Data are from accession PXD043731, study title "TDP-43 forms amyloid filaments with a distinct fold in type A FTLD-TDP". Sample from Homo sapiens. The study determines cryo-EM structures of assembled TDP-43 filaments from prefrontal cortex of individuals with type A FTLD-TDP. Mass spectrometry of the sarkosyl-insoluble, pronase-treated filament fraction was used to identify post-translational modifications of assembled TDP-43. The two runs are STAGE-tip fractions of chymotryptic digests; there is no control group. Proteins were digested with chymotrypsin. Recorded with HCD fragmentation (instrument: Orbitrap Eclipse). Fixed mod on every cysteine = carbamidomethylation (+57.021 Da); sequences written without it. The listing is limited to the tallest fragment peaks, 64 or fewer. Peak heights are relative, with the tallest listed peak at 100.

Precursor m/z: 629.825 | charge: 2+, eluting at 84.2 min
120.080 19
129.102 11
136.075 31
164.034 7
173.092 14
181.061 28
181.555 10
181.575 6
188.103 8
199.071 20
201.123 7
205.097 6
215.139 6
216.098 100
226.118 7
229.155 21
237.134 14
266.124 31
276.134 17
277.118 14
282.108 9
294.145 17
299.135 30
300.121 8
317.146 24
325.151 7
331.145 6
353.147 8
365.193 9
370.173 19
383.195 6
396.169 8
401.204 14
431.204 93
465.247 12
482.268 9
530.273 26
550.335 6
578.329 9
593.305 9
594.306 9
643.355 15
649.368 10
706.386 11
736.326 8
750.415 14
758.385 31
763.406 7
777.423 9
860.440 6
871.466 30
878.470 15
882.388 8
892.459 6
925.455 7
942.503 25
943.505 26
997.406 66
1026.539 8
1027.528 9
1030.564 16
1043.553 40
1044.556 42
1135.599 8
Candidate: SQTALDIVHQF
Assignment confidence: 0.99
Monoisotopic mass: 1257.6354 Da | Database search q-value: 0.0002 | Source protein: Caskin-1 (CASKIN1, Q8WXD9) | Neutral mass: 1257.635 Da | Order not fixed by the main ion series: S1-Q2, Q10-F11
Peak annotations:
120.080 19 immonium F
129.102 11 n/a
136.075 31 n/a
164.034 7 n/a
173.092 14 internal TA
181.061 28 n/a
181.555 10 n/a
181.575 6 n/a
188.103 8 a2
199.071 20 b2-NH3
201.123 7 n/a
205.097 6 n/a
215.139 6 n/a
216.098 100 b2
226.118 7 n/a
229.155 21 n/a
237.134 14 internal VH
266.124 31 internal HQ
276.134 17 y2-H2O
277.118 14 y2-NH3
282.108 9 n/a
294.145 17 y2
299.135 30 b3-H2O
300.121 8 b3-NH3
317.146 24 b3
325.151 7 n/a
331.145 6 n/a
353.147 8 n/a
365.193 9 internal VHQ
370.173 19 b4-H2O
383.195 6 n/a
396.169 8 n/a
401.204 14 internal TALD
431.204 93 y3
465.247 12 internal DIVH
482.268 9 n/a
530.273 26 y4
550.335 6 n/a
578.329 9 n/a
593.305 9 n/a
594.306 9 n/a
643.355 15 y5
649.368 10 n/a
706.386 11 n/a
736.326 8 n/a
750.415 14 n/a
758.385 31 y6
763.406 7 n/a
777.423 9 n/a
860.440 6 n/a
871.466 30 y7
878.470 15 n/a
882.388 8 n/a
892.459 6 n/a
925.455 7 n/a
942.503 25 y8
943.505 26 y8 M+1
997.406 66 n/a
1026.539 8 n/a
1027.528 9 n/a
1030.564 16 n/a
1043.553 40 y9
1044.556 42 y9 M+1
1135.599 8 n/a